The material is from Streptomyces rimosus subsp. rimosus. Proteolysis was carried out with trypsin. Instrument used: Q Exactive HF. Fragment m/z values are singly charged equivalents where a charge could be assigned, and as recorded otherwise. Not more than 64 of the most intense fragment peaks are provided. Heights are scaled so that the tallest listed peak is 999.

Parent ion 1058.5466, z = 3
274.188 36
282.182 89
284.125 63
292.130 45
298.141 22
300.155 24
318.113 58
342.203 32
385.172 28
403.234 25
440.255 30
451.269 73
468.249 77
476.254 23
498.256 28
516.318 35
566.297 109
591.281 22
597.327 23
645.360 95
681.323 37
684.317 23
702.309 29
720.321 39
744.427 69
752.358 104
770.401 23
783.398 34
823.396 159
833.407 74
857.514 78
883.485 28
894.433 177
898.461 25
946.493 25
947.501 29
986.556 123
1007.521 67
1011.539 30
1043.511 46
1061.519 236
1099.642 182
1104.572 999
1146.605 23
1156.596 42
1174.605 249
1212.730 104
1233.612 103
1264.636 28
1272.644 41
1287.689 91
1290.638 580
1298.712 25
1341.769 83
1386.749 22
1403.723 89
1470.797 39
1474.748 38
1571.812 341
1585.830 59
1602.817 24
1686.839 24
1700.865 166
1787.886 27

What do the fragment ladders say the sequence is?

The neutral mass of the precursor (m/z 1058.5466, 3+) is 3172.618 Da.

y series read C-terminus first; origin at water plus a proton (19.018):
y ion 451.269: +432.251 = an unread stretch
y ion 566.297: +115.028 = D
y ion 681.323: +115.026 = D
y ion 752.358: +71.035 = A
y ion 823.396: +71.038 = A
y ion 894.433: +71.037 = A
y ion 1007.521: +113.088 = L/I
y ion 1104.572: +97.051 = P
y ion 1233.612: +129.040 = E
y ion 1290.638: +57.026 = G
y ion 1403.723: +113.085 = L/I
y ion 1474.748: +71.025 = A
y ion 1571.812: +97.064 = P
y ion 1686.839: +115.027 = D
y ion 1787.886: +101.047 = T
Interval from the last y ion to the full peptide (MH+): 1385.74 = an unread stretch

b ladder, read from the N-terminal end, beginning with a proton (1.007):
b ion 292.130: +291.123 = possibly Q + Y
b ion 476.254: +184.124 = possibly A + L/I
b ion 591.281: +115.027 = D
b ion 720.321: +129.040 = E
b ion 833.407: +113.086 = L/I
b ion 946.493: +113.086 = L/I
b ion 1061.519: +115.026 = D
b ion 1174.605: +113.086 = L/I
b ion 1287.689: +113.084 = L/I
b ion 1386.749: +99.060 = V
b ion 1602.817: +216.068 = possibly D + T, or E + S

So far the sequence reads [291.123 Da][184.124 Da]DELLDLLVTDPALGEPLAAADD[432.251 Da], with masses in place of the unread parts. Each L may be isoleucine.

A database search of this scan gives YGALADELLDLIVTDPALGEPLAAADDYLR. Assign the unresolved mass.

291.123 Da is YGA, whose residues add up to 291.122.
184.124 Da is LA, whose residues add up to 184.121.
432.251 Da is YLR, whose residues add up to 432.249.
Its calculated mass is 3172.618 Da, and the precursor gives 3172.618.

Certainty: almost certain
Explained peaks: 282.182 internal PAL, 284.125 internal DPA, 292.130 b3, 300.155 internal LAD, 342.203 internal LLD, 385.172 internal TDPA, 451.269 y3, 468.249 internal PALGE, 476.254 b5, 566.297 y4, 591.281 b6, 681.323 y5, 702.309 b7-H2O, 720.321 b7, 752.358 y6, 823.396 y7, 833.407 b8, 894.433 y8, 946.493 b9, 947.501 b9 M+1, 1007.521 y9, 1043.511 b10-H2O, 1061.519 b10, 1104.572 y10, 1146.605 a11, 1156.596 b11-H2O, 1174.605 b11, 1233.612 y11, 1287.689 b12, 1290.638 y12, 1386.749 b13, 1403.723 y13, 1474.748 y14, 1571.812 y15, 1602.817 b15, 1686.839 y16, 1787.886 y17